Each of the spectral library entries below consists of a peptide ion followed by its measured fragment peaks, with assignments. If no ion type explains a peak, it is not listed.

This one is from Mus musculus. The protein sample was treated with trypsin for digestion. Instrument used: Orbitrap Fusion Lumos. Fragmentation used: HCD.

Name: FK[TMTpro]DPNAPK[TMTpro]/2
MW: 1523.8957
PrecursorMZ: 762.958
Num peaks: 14
283.14 62 int PNA
305.21 112 cleaved tag
451.32 196 y(1)
548.37 882 y(2)
580.38 144 b(2)
619.41 156 y(3)
695.41 999 b(3)
753.94 103 precursor-H2O^2
754.44 107 precursor-NH3^2
830.51 713 y(5)
906.50 116 b(5)
945.53 63 y(6)
949.54 140 a(6)
977.54 328 b(6)
Assignment confidence: almost certain, 98%

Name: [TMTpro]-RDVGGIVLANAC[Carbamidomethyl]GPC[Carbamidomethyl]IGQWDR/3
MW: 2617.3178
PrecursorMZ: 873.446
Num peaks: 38
158.09 91 y(1)-NH3
175.12 667 y(1)
186.09 114 int AN
288.67 119 b(2)^2
315.11 131 int C[Carbamidomethyl]GP
395.23 172 b(5)^2
451.77 490 b(6)^2
459.20 89 y(3)-NH3
476.23 149 y(3)
501.31 999 b(7)^2
516.24 181 y(8)^2
557.85 936 b(8)^2
593.37 674 b(9)^2
604.28 112 y(4)
650.39 680 b(10)^2
661.31 582 y(5)
685.91 199 b(11)^2
772.43 172 b(5)-NH3
774.39 310 y(6)
789.45 115 b(5)
885.51 218 b(6)-NH3
902.54 338 b(6)
934.42 168 y(7)
973.61 333 a(7)
984.58 106 b(7)-NH3
1001.60 457 b(7)
1031.47 400 y(8)
1086.69 146 a(8)
1088.50 812 y(9)
1114.69 127 b(8)
1248.52 551 y(10)
1299.76 147 b(10)
1319.56 260 y(11)
1342.81 130 a(11)
1370.81 103 b(11)
1433.61 292 y(12)
1504.64 210 y(13)
1617.73 129 y(14)
Assignment confidence: almost certain, 99%

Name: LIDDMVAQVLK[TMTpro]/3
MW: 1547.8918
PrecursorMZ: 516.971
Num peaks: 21
101.07 61 imm Q
104.05 53 imm M
199.18 228 a(2)
227.18 69 b(2)
282.71 45 y(2)^2
299.17 50 int VAQ
305.21 186 cleaved tag
344.15 51 int IDD
346.14 51 int DMV
362.10 196 int DDM
451.32 999 y(1)
457.23 73 b(4)
461.17 131 int DDMV
475.19 86 int IDDM
564.40 740 y(2)
588.27 110 b(5)
663.47 209 y(3)
687.34 95 b(6)
758.38 35 b(7)
774.50 37 y(4)-NH3
862.57 37 y(5)
Assignment confidence: almost certain, 99%